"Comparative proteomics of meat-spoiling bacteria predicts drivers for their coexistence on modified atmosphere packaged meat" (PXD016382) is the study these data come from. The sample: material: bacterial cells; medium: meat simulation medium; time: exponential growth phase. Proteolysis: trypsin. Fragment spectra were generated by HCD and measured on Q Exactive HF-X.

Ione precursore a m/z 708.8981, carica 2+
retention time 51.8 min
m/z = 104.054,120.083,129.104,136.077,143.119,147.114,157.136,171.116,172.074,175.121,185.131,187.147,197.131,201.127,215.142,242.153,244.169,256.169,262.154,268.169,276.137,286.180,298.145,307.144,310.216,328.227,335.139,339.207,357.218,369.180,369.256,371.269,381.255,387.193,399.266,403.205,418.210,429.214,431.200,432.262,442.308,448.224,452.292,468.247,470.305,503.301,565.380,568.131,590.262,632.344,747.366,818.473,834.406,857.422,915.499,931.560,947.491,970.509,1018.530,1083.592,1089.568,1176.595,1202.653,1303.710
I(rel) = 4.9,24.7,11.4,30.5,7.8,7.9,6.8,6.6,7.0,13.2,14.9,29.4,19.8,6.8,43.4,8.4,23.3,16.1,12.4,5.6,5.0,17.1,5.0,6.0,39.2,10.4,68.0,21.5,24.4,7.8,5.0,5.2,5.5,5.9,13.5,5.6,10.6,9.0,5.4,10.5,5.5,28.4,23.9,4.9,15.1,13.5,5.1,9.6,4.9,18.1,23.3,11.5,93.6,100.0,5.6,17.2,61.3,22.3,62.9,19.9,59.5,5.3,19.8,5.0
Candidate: ITIAALSDEAGISR (confidence 99%)
Modified residues: none
Molecular formula: C60H105N17O22
Calculated mass: 1415.7620 Da
Share of listed intensity explained: 60%
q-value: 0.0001
Neutral mass: 1415.782 Da
Fragment matches: 143.119 internal GI-CO | 157.136 internal IA-CO | 171.116 internal GI | 175.121 y1+ | 185.131 internal IA | 187.147 a2+ | 197.131 b2-H2O+ | 201.127 internal LS | 215.142 b2+ | 242.153 internal AGI | 256.169 internal IAA | 262.154 y2+ | 268.169 internal TIA-H2O | 286.180 internal TIA | 310.216 b3-H2O+ | 328.227 b3+ | 357.218 internal TIAA | 369.256 internal IAAL | 371.269 a4+ | 381.255 b4-H2O+ | 387.193 internal ALSD | 399.266 b4+ | 432.262 y4+ | 442.308 a5+ | 452.292 b5-H2O+ | 470.305 b5+ | 503.301 y5+ | 565.380 b6-H2O+ | 632.344 y6+ | 747.366 y7+ | 834.406 y8+ | 947.491 y9+ | 1018.530 y10+ | 1089.568 y11+ | 1202.653 y12+ | 1303.710 y13+
Likely interfering peptide: NGYIIPGLGDAGDR [z=2] - 172.074 b2+ | 335.139 b3+ | 418.210 y4+ | 448.224 b4+ | 590.262 y6+ | 857.422 y9+ | 970.509 y10+ | 1083.592 y11+